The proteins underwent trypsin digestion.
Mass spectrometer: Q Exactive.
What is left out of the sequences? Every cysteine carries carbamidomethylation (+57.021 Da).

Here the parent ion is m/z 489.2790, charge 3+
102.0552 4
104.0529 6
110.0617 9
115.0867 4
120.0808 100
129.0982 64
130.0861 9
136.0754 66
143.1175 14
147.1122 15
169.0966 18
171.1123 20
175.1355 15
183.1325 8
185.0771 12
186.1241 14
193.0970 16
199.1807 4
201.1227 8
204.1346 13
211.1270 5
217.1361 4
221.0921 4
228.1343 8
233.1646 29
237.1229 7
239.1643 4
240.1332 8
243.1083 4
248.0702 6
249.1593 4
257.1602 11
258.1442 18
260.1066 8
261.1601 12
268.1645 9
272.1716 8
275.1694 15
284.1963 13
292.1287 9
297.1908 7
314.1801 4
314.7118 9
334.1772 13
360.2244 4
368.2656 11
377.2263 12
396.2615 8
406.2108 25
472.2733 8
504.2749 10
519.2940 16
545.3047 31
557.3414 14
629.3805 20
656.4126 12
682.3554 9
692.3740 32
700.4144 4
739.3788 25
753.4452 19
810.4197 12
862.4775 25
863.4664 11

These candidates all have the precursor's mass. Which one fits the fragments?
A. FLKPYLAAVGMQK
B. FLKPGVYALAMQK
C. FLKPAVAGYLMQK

Option C.

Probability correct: 0.99
Labelled peaks:
M immonium: 104.0529
F immonium: 120.0808
y1-NH3: 130.0861
Y immonium: 136.0754
internal-AV-CO: 143.1175
y1: 147.1122
internal-PA: 169.0966
internal-AV: 171.1123
b3-H2O^2+: 186.1241
internal-GY-CO: 193.0970
internal-GY: 221.0921
internal-VAG: 228.1343
a2: 233.1646
y2-H2O: 257.1602
y2-NH3: 258.1442
internal-MQ: 260.1066
b2: 261.1601
internal-PAV: 268.1645
y2: 275.1694
internal-AGY: 292.1287
internal-KPA: 297.1908
internal-GYL: 334.1772
internal-KPAV: 396.2615
y3: 406.2108
y4: 519.2940
b5: 557.3414
b6: 656.4126
y5: 682.3554
y6: 739.3788
y7: 810.4197